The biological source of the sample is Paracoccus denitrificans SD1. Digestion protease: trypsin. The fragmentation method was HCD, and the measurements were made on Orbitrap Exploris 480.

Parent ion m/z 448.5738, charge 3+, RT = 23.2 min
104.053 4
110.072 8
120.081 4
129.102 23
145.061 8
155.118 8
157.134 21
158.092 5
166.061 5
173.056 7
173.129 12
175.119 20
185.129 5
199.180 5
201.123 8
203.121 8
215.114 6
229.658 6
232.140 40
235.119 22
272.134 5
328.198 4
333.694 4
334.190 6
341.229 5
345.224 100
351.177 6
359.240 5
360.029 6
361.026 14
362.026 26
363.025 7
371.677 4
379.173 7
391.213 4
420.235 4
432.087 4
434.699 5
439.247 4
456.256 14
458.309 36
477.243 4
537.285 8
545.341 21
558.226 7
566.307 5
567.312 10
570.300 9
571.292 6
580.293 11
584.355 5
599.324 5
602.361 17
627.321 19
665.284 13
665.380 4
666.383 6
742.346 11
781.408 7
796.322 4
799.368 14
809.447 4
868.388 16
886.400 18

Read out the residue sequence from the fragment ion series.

The precursor ion (m/z 448.5738, charge 3+) has a neutral mass of 1342.700 Da.

The y series goes from the C-terminus, and its starting value is water plus a proton (19.018):
y1 175.119: +156.101 = R
y2 232.140: +57.021 = G
y3 345.224: +113.084 = L/I
y4 458.309: +113.085 = L/I
y5 545.341: +87.032 = S
y6 602.361: +57.020 = G
Last y ion to whole peptide (MH+): 741.35 = an unread stretch

Take a proton (1.007) as the start and read the b series from the N-terminus:
b2 185.129: +184.122 = a gap that may be A + L/I (this step gives no order)
b3 341.229: +156.100 = R
b4 456.256: +115.027 = D
b? 570.300: +114.044 = a mass that would fit N, or G + G
b? 627.321: +57.021 = G
b? 742.346: +115.025 = a mass that would fit D
b? 799.368: +57.022 = G
b? 886.400: +87.032 = S

Reading, N- to C-terminus: <184.122>RD<114.044>G<115.025>GSLLGR (unresolved stretches are given as masses). Leu and Ile weigh the same, so both are written L.

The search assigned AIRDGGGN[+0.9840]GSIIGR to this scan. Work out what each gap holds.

The gap of 184.122 is AI, calculated 184.121.
The gap of 114.044 is GG, calculated 114.043.
The gap of 115.025 is N[+0.9840], calculated 115.027.
Total: 1342.695 Da calculated, 1342.700 Da from the precursor.

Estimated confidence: very high, 99%
Fragment annotation: internal GS at 145.06 | a2 at 157.13 | y1-NH3 at 158.09 | internal DG at 173.06 | internal SI-CO at 173.13 | y1 at 175.12 | b2 at 185.13 | internal SI at 201.12 | y2-NH3 at 215.11 | y4 2+ at 229.66 | y2 at 232.14 | internal RD at 272.13 | y3-NH3 at 328.20 | b3 at 341.23 | y3 at 345.22 | b8 2+ at 371.68 | b10-H2O 2+ at 434.70 | b4 at 456.26 | y4 at 458.31 | y5 at 545.34 | b6 at 570.30 | y12-H2O 2+ at 571.29 | y12 2+ at 580.29 | y6-H2O at 584.36 | a7 at 599.32 | y6 at 602.36 | b7 at 627.32 | b8 at 742.35 | b9 at 799.37 | b10-H2O at 868.39 | b10 at 886.40